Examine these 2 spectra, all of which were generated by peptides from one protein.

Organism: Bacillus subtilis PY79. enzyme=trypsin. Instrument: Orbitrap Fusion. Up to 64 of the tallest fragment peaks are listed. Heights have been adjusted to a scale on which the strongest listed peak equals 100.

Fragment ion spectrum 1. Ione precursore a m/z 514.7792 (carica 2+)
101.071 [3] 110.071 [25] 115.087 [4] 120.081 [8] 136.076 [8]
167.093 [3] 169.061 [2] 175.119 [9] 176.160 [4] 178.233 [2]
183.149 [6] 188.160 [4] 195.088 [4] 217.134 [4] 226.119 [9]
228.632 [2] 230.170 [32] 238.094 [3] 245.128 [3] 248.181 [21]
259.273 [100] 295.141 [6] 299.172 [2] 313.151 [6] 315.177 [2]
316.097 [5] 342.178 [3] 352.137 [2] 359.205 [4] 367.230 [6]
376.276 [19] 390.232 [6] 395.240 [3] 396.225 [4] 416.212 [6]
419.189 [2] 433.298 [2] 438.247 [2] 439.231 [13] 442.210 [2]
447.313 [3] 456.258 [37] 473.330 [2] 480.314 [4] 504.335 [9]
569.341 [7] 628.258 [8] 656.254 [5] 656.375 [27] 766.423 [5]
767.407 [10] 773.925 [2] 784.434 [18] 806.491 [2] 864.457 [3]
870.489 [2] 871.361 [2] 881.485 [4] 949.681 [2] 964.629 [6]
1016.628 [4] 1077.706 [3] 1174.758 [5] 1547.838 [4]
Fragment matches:
175.119	y1 +R
359.205	y3 +PS
456.258	y4 +P
228.632	y4 2+
569.341	y5 +I
656.375	y6 +S
784.434	y7 +Q
881.485	y8 +P
245.128	b2 +FP
767.407	b7
342.178	y3-NH3
438.247	y4-H2O
439.231	y4-NH3
766.423	y7-H2O
864.457	y8-NH3
442.210	b4-H2O
217.134	a2
295.141	internal PQS-H2O
313.151	internal PQS
101.071	imm Q
120.081	imm F
Candidate: FPQSIPPSR
Match confidence: 0.99

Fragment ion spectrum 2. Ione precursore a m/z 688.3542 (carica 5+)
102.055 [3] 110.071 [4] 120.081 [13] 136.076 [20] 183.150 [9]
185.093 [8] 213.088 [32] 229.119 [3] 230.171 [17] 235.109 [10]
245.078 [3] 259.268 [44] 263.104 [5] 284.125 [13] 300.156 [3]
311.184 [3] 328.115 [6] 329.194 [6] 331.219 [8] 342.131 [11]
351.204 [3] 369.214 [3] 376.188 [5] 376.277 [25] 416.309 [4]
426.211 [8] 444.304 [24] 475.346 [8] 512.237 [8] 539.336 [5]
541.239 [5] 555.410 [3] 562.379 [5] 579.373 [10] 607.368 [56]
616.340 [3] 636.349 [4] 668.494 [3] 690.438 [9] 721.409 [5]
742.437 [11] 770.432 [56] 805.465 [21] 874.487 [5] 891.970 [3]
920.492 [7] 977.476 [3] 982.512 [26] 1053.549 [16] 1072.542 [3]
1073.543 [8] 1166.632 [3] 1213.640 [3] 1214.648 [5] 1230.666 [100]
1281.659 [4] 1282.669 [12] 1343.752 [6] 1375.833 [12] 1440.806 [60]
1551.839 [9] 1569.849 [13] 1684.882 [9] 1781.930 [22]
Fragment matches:
376.277	y1 +K[TMT6plex]
475.346	y2 +V
562.379	y3 +S
690.438	y4 +Q
805.465	y5 +D
920.492	y6 +N[Deamidated]
1230.666	y9 +PGR
1343.752	y10 +I
1440.806	y11 +P
1569.849	y12 +E
1684.882	y13 +D
1781.930	y14 +P
331.219	b1 +[TMT6plex]-T
444.304	b2 +L
607.368	b3 +Y
770.432	b4 +Y
982.512	b6 +PD
1053.549	b7 +A
1166.632	b8 +I
1281.659	b9 +D
1213.640	y9-NH3
1551.839	y12-H2O
416.309	a2
579.373	a3
742.437	a4
185.093	internal PD-CO
213.088	internal PD
229.119	internal ID
235.109	internal DF-CO
245.078	internal DE
263.104	internal DF
284.125	internal PDA
300.156	internal DAI
311.184	internal PGR
328.115	internal DPD
342.131	internal PDE
376.188	internal IDF
426.211	internal PGRN[Deamidated]
512.237	internal PDAID
541.239	internal PGRN[Deamidated]D
636.349	internal PIPGRN[Deamidated]
102.055	imm E
120.081	imm F
136.076	imm Y
230.171	tag ion
Candidate: [TMT6plex]-TLYYPDAIDFLDPDEPIPGRN[Deamidated]DQSVK[TMT6plex]
Match confidence: 0.99

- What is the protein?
  Uncharacterized FAD-linked oxidoreductase YvdP (yvdP, O06997).

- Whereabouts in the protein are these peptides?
  TLYYPDAIDFLDPDEPIPGRNDQSVK (282-307), FPQSIPPSR (439-447).

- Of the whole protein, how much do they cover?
  35 of 447 residues (8%).